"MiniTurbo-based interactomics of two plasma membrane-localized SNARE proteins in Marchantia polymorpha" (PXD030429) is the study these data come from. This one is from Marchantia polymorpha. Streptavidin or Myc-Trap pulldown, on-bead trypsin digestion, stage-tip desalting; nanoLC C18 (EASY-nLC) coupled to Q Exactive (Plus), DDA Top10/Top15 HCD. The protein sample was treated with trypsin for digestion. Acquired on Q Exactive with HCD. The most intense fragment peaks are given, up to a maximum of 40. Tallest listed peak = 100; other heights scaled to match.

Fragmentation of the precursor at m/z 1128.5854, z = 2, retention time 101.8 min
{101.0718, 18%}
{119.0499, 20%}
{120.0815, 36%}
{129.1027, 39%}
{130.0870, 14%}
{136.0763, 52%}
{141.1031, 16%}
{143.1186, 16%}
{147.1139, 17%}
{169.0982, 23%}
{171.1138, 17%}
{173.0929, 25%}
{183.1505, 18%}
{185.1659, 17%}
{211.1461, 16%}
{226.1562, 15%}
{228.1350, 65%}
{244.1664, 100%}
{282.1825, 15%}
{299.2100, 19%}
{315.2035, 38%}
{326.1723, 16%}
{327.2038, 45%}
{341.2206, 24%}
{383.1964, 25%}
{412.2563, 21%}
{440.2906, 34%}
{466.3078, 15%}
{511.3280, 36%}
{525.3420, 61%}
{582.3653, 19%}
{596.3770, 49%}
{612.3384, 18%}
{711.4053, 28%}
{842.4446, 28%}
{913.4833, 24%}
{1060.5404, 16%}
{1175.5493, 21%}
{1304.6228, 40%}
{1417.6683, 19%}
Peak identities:
y1	147.1139
y2	244.1664
y3	315.2035
y5	525.3420
y6	596.3770
y8	842.4446
y9	913.4833
y10	1060.5404
y12	1304.6228
b3	228.1350
b4	327.2038
b5	440.2906
b6	511.3280
b7	582.3653
b8	711.4053
y1-18	129.1027
y1-17	130.0870
y2-18	226.1562
a2	101.0718
a4	299.2100
internal AP-28	141.1031
internal AP	169.0982
internal PL-28	183.1505
internal PL	211.1461
internal APL	282.1825
immonium F	120.0815
Peptide call: AGVVLAAEQLEDFAMDAPLAPK 99%
Elemental formula: C101H162N24O32S | Monoisotopic mass: 2255.1508 Da | Intensity explained: 73% | Bonds covered: 15 of 21 | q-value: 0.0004 | Source protein: MI domain-containing protein (AXG93_960s1220, A0A176VG49) | Position in protein: 753-774 | Observed mass: 2255.156 Da